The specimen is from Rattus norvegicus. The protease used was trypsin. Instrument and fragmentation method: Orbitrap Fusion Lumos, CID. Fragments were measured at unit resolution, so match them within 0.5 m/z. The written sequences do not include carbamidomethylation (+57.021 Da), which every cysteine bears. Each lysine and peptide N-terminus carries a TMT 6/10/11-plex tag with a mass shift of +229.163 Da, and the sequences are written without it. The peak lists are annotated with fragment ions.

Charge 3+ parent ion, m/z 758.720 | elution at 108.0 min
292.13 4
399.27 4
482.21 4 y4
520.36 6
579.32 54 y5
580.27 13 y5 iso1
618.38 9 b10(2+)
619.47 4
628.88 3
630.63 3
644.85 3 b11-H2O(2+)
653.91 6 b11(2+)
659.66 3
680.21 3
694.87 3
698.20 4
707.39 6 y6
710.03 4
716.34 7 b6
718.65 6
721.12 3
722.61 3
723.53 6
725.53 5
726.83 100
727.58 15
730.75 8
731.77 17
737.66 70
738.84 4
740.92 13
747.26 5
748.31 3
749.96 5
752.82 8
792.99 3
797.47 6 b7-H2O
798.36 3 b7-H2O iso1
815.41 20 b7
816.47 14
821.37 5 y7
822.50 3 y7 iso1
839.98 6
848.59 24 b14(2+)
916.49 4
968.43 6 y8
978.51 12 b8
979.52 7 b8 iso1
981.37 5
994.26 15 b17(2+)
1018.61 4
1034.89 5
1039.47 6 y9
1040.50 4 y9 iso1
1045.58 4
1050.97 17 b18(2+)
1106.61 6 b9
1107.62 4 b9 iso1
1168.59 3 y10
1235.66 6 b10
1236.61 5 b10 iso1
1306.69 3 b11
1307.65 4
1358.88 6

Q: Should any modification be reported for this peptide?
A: The answer is yes: oxidation on M12.

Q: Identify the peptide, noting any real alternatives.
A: VVGGSSVYQEAM(+15.99)NQPGHLR
ID confidence: 99%

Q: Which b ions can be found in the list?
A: b6, b7, b8, b9, b10, b11, b14, b17 and b18.

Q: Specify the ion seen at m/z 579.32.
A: The peak at m/z 579.32 is assigned to y5, which represents the last 5 residues (PGHLR), charge 1+.

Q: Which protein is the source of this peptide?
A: Dihydrofolate reductase (Dhfr, Q920D2), residues 115 to 133.

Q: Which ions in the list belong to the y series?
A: y4, y5, y6, y7, y8, y9 and y10.